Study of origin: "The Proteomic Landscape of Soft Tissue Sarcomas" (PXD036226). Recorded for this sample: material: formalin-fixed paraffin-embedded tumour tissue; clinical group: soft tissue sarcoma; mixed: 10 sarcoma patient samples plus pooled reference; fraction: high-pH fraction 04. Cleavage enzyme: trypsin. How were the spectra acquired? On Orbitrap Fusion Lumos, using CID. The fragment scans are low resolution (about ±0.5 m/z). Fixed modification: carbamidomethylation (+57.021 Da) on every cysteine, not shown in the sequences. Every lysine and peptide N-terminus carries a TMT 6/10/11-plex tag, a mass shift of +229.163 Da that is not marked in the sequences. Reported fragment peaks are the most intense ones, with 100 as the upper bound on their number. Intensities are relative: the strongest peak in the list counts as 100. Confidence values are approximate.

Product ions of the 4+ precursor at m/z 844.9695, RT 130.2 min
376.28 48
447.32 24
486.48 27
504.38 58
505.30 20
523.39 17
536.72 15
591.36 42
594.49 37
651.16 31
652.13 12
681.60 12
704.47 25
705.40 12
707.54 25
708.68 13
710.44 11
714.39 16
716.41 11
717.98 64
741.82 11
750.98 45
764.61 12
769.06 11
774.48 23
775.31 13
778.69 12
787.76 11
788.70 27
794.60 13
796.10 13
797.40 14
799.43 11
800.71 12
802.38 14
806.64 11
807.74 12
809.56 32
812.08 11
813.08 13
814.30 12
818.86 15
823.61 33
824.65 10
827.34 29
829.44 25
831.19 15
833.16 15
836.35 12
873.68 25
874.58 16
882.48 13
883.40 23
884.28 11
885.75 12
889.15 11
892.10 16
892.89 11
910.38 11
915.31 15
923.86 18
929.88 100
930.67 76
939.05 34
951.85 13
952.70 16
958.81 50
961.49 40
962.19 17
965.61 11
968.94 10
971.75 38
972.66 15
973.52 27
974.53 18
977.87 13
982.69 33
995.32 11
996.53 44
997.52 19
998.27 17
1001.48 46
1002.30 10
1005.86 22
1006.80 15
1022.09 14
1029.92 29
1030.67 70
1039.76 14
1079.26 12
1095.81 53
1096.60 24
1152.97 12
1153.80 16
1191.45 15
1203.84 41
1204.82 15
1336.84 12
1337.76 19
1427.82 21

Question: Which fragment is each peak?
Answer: 376.28 y1, 447.32 y2, 504.38 y3, 505.30 y3 isotope, 591.36 y4, 594.49 y10 2+, 651.16 y11 2+, 704.47 y5, 705.40 y5 isotope, 750.98 y13 2+, 807.74 y14 2+, 874.58 y7, 882.48 b13 2+, 883.40 b5, 884.28 b5 isotope, 939.05 b14 2+, 971.75 y8, 972.66 y8 isotope, 982.69 b15 2+, 996.53 b6, 997.52 b6 isotope, 1022.09 y18 2+, 1095.81 b17 2+, 1191.45 y21 2+, 1203.84 b19 2+

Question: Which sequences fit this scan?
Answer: FM[Oxidation]CAQLPNQVLESISIIDTPGILSGAK (99%)

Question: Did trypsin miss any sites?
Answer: Zero missed sites.

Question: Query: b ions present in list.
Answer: b5, b6, b13, b14, b15, b17 and b19.